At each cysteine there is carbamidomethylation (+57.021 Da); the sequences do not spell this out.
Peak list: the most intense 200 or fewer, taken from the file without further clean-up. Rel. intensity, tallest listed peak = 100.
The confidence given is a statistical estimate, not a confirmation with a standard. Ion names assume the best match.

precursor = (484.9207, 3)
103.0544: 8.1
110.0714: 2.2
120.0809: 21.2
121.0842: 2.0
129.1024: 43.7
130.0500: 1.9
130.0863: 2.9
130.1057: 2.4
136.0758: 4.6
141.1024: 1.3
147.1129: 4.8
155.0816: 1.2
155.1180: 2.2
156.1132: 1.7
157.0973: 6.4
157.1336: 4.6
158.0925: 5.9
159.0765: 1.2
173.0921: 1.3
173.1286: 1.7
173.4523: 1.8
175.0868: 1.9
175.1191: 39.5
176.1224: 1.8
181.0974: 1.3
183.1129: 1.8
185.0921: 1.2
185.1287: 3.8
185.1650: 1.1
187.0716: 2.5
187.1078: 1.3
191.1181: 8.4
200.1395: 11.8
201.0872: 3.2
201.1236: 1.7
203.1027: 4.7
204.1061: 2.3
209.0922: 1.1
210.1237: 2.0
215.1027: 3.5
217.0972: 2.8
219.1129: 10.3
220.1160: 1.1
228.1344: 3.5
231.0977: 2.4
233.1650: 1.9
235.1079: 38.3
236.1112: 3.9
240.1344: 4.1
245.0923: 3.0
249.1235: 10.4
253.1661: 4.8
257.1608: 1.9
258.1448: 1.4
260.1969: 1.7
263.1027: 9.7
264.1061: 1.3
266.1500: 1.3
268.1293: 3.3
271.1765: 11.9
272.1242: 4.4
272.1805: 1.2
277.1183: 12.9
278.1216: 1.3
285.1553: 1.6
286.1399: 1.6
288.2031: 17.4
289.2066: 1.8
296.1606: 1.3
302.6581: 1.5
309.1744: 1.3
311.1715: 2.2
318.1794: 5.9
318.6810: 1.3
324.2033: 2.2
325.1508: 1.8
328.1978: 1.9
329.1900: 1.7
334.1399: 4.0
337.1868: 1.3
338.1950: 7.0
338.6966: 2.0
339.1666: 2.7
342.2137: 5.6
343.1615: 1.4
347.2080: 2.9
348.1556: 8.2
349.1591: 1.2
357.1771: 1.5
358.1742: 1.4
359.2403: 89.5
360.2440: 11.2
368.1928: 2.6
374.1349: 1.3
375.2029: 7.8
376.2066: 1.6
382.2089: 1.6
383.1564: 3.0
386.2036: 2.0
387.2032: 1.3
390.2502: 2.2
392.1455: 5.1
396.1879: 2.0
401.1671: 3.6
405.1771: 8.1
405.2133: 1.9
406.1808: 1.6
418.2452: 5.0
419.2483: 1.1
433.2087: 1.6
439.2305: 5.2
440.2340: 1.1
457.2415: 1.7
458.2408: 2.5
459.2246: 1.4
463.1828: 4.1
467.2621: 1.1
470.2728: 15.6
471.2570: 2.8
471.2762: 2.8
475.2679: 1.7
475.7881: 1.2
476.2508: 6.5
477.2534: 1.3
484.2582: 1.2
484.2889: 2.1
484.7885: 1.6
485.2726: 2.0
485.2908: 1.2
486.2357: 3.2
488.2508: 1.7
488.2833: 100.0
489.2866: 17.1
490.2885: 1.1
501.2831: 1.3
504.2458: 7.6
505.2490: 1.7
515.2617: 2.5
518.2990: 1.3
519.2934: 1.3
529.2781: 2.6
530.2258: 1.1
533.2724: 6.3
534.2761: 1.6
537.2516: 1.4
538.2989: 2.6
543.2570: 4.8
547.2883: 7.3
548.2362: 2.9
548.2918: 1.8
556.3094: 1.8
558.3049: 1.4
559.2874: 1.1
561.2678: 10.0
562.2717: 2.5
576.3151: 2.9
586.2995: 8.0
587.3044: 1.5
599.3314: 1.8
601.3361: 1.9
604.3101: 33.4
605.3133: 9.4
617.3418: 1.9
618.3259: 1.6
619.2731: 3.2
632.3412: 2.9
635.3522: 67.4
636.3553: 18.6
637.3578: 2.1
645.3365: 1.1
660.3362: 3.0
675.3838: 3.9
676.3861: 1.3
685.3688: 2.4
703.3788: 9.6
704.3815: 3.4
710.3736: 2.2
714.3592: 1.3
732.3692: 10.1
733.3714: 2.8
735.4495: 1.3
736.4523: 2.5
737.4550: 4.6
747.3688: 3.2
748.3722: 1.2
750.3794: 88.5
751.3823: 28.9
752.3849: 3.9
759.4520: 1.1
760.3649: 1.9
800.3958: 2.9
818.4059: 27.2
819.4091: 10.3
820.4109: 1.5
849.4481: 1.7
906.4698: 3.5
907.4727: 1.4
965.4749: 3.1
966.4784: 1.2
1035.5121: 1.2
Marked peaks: 175.1191 y(1), 288.2031 y(2), 359.2403 y(3), 488.2833 y(4), 635.3522 y(5), 318.1794 y(5)^2, 750.3794 y(6), 849.4481 y(7), 906.4698 y(8), 1035.5121 y(9), 200.1395 b(2), 271.1765 b(3), 418.2452 b(4), 547.2883 b(5), 604.3101 b(6), 302.6581 b(6)^2, 703.3788 b(7), 818.4059 b(8), 965.4749 b(9), 158.0925 y(1)-NH3, 342.2137 y(3)-NH3, 470.2728 y(4)-H2O, 471.2570 y(4)-NH3, 617.3418 y(5)-H2O, 618.3259 y(5)-NH3, 309.1744 y(5)-H2O^2, 732.3692 y(6)-H2O, 183.1129 b(2)-NH3, 253.1661 b(3)-H2O, 529.2781 b(5)-H2O, 586.2995 b(6)-H2O, 685.3688 b(7)-H2O, 800.3958 b(8)-H2O, 390.2502 a(4), 519.2934 a(5), 576.3151 a(6), 675.3838 a(7), 129.1024 int GV-CO, 157.0973 int GV, 157.1336 int AL-CO, 159.0765 int EG-CO, 173.0921 int EA-CO, 185.1287 int AL, 187.0716 int EG, 187.1078 int VD-CO, 191.1181 int AF-CO, 201.0872 int EA, 215.1027 int VD, 219.1129 int AF, 235.1079 int DF-CO, 249.1235 int FE-CO, 263.1027 int DF, 268.1293 int EGV-H2O, 272.1242 int GVD, 277.1183 int FE, 286.1399 int EGV, 334.1399 int FEG, 347.2080 int KAF, 348.1556 int AFE, 374.1349 int DFE-H2O, 392.1455 int DFE, 401.1671 int EGVD, 405.1771 int AFEG, 433.2087 int FEGV, 463.1828 int DFEA, 476.2508 int KAFE, 120.0809 immonium F, 121.0842 immonium F M+1, 130.1057 int GV-CO M+1, 176.1224 y(1) M+1, 220.1160 int AF M+1, 236.1112 int DF-CO M+1, 264.1061 int DF M+1, 272.1805 b(3) M+1, 278.1216 int FE M+1, 289.2066 y(2) M+1, 318.6810 y(5)^2 M+1, 349.1591 int AFE M+1, 360.2440 y(3) M+1, 406.1808 int AFEG M+1, 419.2483 b(4) M+1, 471.2762 y(4)-H2O M+1, 477.2534 int KAFE M+1, 489.2866 y(4) M+1, 490.2885 y(4) M+2, 548.2918 b(5) M+1, 587.3044 b(6)-H2O M+1, 605.3133 b(6) M+1, 636.3553 y(5) M+1, 637.3578 y(5) M+2, 676.3861 a(7) M+1, 704.3815 b(7) M+1, 733.3714 y(6)-H2O M+1, 751.3823 y(6) M+1, 752.3849 y(6) M+2, 819.4091 b(8) M+1, 820.4109 b(8) M+2, 907.4727 y(8) M+1, 966.4784 b(9) M+1
Assignment: AKAFEGVDFEALR (prob. 0.98)
PTMs: none | Formula: C66H101N17O20 | Matched intensity: 80% | Bonds covered: 11 of 12 | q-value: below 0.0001 | Observed mass: 1451.740 Da | Stretches of unproven order: A1-K2

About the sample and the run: Species in the dataset: Sulfurospirillum multivorans and Sulfurospirillum cavolei NBRC 109482. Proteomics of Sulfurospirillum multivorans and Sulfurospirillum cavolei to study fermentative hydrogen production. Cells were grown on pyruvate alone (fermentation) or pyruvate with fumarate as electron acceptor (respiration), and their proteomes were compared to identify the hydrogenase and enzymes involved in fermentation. Recorded for this sample: material: cells; extract: crude extract, short SDS gel cleanup. Proteolysis: trypsin. Instrument: Orbitrap Fusion (fragmentation by HCD).